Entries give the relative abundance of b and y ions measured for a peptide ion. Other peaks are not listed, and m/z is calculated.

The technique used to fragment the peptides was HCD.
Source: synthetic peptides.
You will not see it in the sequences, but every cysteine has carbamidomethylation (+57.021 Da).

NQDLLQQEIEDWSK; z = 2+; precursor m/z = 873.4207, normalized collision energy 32
147.11:7 = y1
234.14:23 = y2
243.11:63 = b2
358.14:100 = b3
420.22:32 = y3
471.22:45 = b4
535.25:33 = y4
584.30:14 = b5
664.29:39 = y5
712.36:4 = b6
777.38:25 = y6
840.42:5 = b7
906.42:31 = y7
969.46:5 = b8
1034.48:35 = y8
1162.54:40 = y9
1275.62:46 = y10
1388.71:15 = y11
1503.73:20 = y12

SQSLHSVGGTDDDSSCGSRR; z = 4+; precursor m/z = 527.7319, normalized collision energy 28
175.12:2 = y1
216.10:27 = b2
277.14:2 = b5^2
303.13:2 = b3
320.66:4 = b6^2
361.67:2 = y6^2
405.19:19 = y7^2
419.17:2 = y11^3
462.70:17 = y8^2
519.22:18 = y15^3
520.21:21 = y9^2
535.25:2 = b11^2
553.27:2 = b5
564.90:41 = y16^3
577.73:23 = y10^2
602.60:6 = y17^3
628.25:7 = y11^2
631.61:100 = y18^3
640.30:3 = b6
656.76:12 = y12^2
674.30:5 = y19^3
685.27:86 = y13^2
734.81:17 = y14^2
739.37:2 = b7
778.32:36 = y15^2
796.39:2 = b8
846.85:6 = y16^2
853.42:2 = b9

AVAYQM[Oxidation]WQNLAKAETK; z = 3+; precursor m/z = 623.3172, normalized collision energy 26
147.11:2 = y1
171.11:25 = b2
242.15:12 = b3
248.16:8 = y2
405.21:1 = b4
437.75:2 = y8^2
448.24:3 = y4
501.78:2 = y9^2
576.34:2 = y5
594.82:6 = y10^2
647.37:2 = y6
668.34:15 = y11^2
732.37:26 = y12^2
813.90:32 = y13^2
849.42:100 = y14^2
874.50:2 = y8
898.95:2 = y15^2
1002.56:2 = y9
1188.64:2 = y10

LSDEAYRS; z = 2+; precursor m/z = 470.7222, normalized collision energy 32
201.12:14 = b2
262.15:4 = y2
316.15:3 = b3
425.21:14 = y3
496.25:32 = y4
625.29:41 = y5
740.32:82 = y6
827.35:100 = y7

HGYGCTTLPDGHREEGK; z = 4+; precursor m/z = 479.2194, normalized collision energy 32
147.11:3 = y1
195.09:5 = b2
204.13:8 = y2
288.11:1 = b5^2
333.18:2 = y3
342.17:12 = y9^3
358.15:4 = b3
406.70:21 = y7^2
415.17:9 = b4
464.22:9 = y8^2
512.74:100 = y9^2
569.29:16 = y10^2
575.20:11 = b5
618.32:3 = y5
619.81:6 = y11^2
670.33:3 = y12^2
676.25:3 = b6
755.38:1 = y6
777.30:8 = b7
812.40:9 = y7
927.43:7 = y8
1024.48:7 = y9

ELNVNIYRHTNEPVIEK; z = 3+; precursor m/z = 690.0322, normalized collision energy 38
147.11:100 = y1
243.13:71 = b2
276.16:71 = y2
357.18:44 = b3
389.24:67 = y3
456.25:4 = b4
488.31:8 = y4
533.78:4 = y9^2
570.29:4 = b5
585.36:47 = y5
611.83:5 = y10^2
677.85:12 = b11^2
693.36:13 = y11^2
742.37:9 = b12^2
749.90:4 = y12^2
790.89:9 = b13^2
806.93:9 = y13^2
828.45:5 = y7
840.43:5 = b14^2
856.46:8 = y14^2
913.48:8 = y15^2
1002.54:5 = b8
1066.55:7 = y9
1385.72:5 = y11

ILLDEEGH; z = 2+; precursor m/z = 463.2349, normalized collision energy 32
156.08:67 = y1
213.10:57 = y2
227.18:42 = b2
342.14:25 = y3
471.18:21 = y4
586.21:54 = y5
699.29:100 = y6
812.38:30 = y7

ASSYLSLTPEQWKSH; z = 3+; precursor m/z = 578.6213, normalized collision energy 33
156.08:34 = y1
159.08:25 = b2
243.11:21 = y2
246.11:5 = b3
371.20:17 = y3
407.70:3 = y6^2
409.17:4 = b4
456.22:100 = y7^2
506.75:47 = y8^2
522.26:2 = b5
557.28:17 = y4
563.29:8 = y9^2
606.80:28 = y10^2
609.29:1 = b6
663.35:16 = y11^2
685.34:12 = y5
744.88:3 = y12^2
788.39:3 = y13^2
814.38:10 = y6
911.44:90 = y7
1012.48:24 = y8
1125.57:5 = y9
1212.60:9 = y10
1325.68:2 = y11